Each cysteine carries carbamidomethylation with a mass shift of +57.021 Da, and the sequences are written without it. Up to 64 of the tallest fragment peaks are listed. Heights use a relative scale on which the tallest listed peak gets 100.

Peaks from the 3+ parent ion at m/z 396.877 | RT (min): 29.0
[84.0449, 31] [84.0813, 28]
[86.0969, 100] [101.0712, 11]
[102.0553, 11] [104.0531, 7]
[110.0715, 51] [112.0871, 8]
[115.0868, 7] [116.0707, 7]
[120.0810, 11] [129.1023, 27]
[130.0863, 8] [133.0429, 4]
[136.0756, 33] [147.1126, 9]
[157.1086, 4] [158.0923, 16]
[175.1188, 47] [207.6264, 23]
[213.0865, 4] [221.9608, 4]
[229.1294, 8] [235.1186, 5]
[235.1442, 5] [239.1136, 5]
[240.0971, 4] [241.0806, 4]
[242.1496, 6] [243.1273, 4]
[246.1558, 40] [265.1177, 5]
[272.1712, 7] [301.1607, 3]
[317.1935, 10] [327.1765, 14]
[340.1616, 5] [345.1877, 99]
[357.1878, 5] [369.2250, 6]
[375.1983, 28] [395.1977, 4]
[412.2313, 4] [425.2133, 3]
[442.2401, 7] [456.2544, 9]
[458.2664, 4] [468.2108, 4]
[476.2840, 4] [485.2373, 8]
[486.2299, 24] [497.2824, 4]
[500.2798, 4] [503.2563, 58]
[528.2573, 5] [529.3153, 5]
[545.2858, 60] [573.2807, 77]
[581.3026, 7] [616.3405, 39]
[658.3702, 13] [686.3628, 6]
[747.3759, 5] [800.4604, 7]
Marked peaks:
175.1188,y1
246.1558,y2
375.1983,y3
503.2563,y4
616.3405,y5
747.3759,y6
345.1877,b3
442.2401,b4
573.2807,b5
686.3628,b6
157.1086,y1-18
158.0923,y1-17
229.1294,y2-17
357.1878,y3-18
486.2299,y4-17
243.1273,y4-18^2
327.1765,b3-18
425.2133,b4-17
317.1935,a3
545.2858,a5
658.3702,a6
242.1496,int LQ
84.0449,Imm-E-18
86.0969,Imm-L/I
101.0712,Imm-Q
102.0553,Imm-E
104.0531,Imm-M
112.0871,Imm-R-17
Match: RTSPMLQEAR
P(correct): 99%
Elemental formula: C48H85N17O16S; Calculated mass: 1187.6081 Da; Precursor neutral mass: 1187.609 Da

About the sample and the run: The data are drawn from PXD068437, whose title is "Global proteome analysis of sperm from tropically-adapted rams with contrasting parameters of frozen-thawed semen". Material from Ovis aries was analysed. Enzyme: trypsin. Acquired on Q Exactive Plus.